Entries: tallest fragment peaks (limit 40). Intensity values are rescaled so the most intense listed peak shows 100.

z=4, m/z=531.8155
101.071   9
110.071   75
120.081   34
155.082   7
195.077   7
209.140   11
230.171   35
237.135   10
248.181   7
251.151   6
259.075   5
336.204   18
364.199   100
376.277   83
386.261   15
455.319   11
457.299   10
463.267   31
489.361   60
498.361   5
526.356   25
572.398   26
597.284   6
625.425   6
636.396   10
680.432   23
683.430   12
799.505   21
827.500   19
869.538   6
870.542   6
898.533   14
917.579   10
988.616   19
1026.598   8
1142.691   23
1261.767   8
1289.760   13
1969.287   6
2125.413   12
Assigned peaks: Imm-Q 101.07; Imm-H 110.07; Imm-F 120.08; int(PG) 155.08; int(HV-CO) 209.14; cleaved tag 230.17; int(HV) 237.14; int(LH) 251.15; a3 336.20; b3 364.20; y1 376.28; int(PK(tmt)) 455.32; b4 463.27; y2 489.36; int(PK(tmt)A) 526.36; y3-CH4SO 572.40; int(VPK(tmt)A) 625.43; y3 636.40; int(PK(tmt)APG) 680.43; int(PK(tmt)APGF) 827.50; b6 917.58; b7 988.62; b9 1142.69; a10 1261.77; b10 1289.76
Leading candidate: (ac)-ALHVPK(tmt)APGFAQM(ox)LK(tmt) (confidence 99%)
Mods: acetylation on the N-terminus, a TMT 6/10/11-plex tag on K6, oxidation on M13 and a TMT 6/10/11-plex tag on K15
Chemical formula: C93[13C]8H164N22[15N]2O23S
Mass error: -0.1 ppm
Matched intensity: 83%
Backbone bonds with an ion: 9 of 14
Observed mass: 2123.233 Da
Order not fixed by the main ion series: A1-H3, P5-K6, P8-G9, A11-Q12

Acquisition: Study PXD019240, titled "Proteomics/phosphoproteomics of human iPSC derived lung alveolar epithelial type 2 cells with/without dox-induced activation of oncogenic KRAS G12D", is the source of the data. Organism of origin: Homo sapiens. Sample details: strain: iPSC line with NKX2-1 GFP and SFTPC tdTomato reporters; material: iPSC-derived alveolar epithelial type 2 cells; genotype: doxycycline-inducible KRAS G12D in AAVS1; extract: whole proteome; tmt mix: doxycycline vs vehicle. The sample was digested using trypsin. The data come from Q Exactive HF-X. Fragments with a clear isotope pattern were recalculated as singly charged ions.